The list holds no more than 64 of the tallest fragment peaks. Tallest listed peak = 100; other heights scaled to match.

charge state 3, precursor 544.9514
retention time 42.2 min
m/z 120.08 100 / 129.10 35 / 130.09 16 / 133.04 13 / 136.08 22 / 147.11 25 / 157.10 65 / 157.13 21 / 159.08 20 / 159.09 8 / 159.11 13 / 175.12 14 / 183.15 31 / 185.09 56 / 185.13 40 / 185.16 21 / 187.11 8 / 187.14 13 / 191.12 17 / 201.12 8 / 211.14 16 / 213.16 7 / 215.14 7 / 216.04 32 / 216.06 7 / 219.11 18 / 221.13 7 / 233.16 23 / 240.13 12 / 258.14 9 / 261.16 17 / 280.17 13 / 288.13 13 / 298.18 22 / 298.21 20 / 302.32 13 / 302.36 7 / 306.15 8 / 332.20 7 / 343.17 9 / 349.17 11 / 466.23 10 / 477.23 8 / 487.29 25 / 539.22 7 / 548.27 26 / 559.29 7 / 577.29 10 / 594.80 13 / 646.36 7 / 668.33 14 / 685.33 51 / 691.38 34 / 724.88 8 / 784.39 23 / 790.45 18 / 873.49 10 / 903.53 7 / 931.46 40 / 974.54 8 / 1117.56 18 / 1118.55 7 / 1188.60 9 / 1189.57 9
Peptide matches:
1. SPLFASVFVHAQSDK (99%)
Elemental formula: C75H113N19O22; Monoisotopic mass: 1631.8308 Da; Mass error: +1.0 ppm; Intensity explained: 65%; Cleavages seen: 11 of 14; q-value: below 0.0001; Neutral mass: 1631.832 Da; Order taken from the database: S1-P2, S6-V7, S13-D14
Peak labels: imm. F at 120.08 | y1-H2O at 129.10 | y1-NH3 at 130.09 | y1 at 147.11 | a2 at 157.10 | internal AS at 159.08 | internal SV-CO at 159.11 | internal PL-CO at 183.15 | b2 at 185.09 | internal SV at 187.11 | internal FA-CO at 191.12 | internal PL at 211.14 | internal FA at 219.11 | internal LF-CO at 233.16 | internal ASV-H2O at 240.13 | internal ASV at 258.14 | internal LF at 261.16 | b3-H2O at 280.17 | internal FAS-H2O at 288.13 | b3 at 298.18 | internal FAS at 306.15 | internal LFA at 332.20 | y6²⁺ at 343.17 | y3 at 349.17 | y8²⁺ at 466.23 | y4 at 477.23 | y5 at 548.27 | y10²⁺ at 559.29 | y11²⁺ at 594.80 | y6 at 685.33 | y13²⁺ at 724.88 | y7 at 784.39 | y8 at 931.46 | y10 at 1117.56 | y11 at 1188.60

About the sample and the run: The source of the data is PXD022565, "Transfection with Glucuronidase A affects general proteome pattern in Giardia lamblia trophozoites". Sample origin: Giardia duodenalis assemblage B. The sample: strain: WBC6; material: trophozoites; genotype: wild type (untransfected); medium: modified TYI-S-33. Enzyme used for proteolysis: trypsin. The peptide ions were fragmented by HCD; the mass spectrometer was Q Exactive HF.